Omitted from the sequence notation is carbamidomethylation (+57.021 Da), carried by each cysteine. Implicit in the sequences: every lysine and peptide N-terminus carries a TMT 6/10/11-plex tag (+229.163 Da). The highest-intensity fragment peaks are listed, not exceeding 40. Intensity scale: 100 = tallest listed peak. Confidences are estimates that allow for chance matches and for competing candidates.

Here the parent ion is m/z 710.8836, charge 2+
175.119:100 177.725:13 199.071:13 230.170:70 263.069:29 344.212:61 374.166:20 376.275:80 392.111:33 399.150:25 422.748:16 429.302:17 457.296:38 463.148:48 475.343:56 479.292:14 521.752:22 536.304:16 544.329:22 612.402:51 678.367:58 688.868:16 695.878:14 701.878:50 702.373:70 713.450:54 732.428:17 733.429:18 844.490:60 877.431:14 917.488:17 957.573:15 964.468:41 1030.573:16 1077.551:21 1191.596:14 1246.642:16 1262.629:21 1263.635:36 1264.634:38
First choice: NLSAGSTGLSER
Certainty: 99%
Molecular formula: C55[13C]4H102N17[15N]O22; Monoisotopic mass: 1419.7521 Da; Precursor mass error: +0.4 ppm; Matched intensity: 43%; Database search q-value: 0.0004; Measured neutral mass: 1419.753 Da; Stretches of unproven order: A4-G8, S10-E11
Peaks accounted for:
y1 175.12
intact tag 230.17
b1 344.21
y3-NH3 374.17
a2 429.30
b2 457.30
b3 544.33
prec-H2O++ 701.88
prec-NH3++ 702.37
y9 877.43
b8 917.49
y10 964.47
b9 1030.57
y11 1077.55
b11 1246.64

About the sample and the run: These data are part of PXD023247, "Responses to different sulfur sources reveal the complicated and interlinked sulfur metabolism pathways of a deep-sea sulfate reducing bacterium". This one is from Oceanidesulfovibrio marinus. The sample: run type: fraction series; strain: CS1; material: cells. enzyme=trypsin. Mass spectrometer: Q Exactive Plus. Fragmentation method: HCD.